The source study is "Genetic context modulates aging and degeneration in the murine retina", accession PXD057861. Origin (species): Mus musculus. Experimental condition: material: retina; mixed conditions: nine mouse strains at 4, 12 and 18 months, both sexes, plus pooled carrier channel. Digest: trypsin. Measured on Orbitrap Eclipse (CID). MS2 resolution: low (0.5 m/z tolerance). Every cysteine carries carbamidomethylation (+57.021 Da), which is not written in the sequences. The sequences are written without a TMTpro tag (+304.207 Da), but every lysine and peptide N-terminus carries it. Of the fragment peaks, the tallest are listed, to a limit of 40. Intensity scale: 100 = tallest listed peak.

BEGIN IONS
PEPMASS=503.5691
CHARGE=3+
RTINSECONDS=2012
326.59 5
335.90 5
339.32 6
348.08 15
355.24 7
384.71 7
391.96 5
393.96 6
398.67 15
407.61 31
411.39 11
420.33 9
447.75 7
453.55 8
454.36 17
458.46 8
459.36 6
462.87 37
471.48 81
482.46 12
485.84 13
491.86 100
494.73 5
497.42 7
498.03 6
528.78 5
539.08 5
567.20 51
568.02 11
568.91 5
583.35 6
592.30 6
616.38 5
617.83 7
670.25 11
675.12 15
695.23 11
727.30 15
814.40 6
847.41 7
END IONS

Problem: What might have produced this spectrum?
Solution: DYSGSQGGYDR
Reliability: very strong, 99%

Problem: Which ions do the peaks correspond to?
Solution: 348.08 -> y6++, 398.67 -> b5-H2O++, 407.61 -> b5++, 420.33 -> y8++ or b1, 462.87 -> b6-H2O++, 471.48 -> b6++, 528.78 -> b8++, 567.20 -> y5, 568.02 -> y5 isotope, 583.35 -> b2, 670.25 -> b3, 695.23 -> y6, 727.30 -> b4, 814.40 -> b5

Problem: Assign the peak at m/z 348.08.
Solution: The ion y6++ accounts for m/z 348.08: the last 6 residues (QGGYDR), charge 2+.

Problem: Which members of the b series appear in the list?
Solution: b2, b3, b4, b5, b6 and b8.

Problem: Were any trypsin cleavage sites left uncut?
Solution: No missed sites.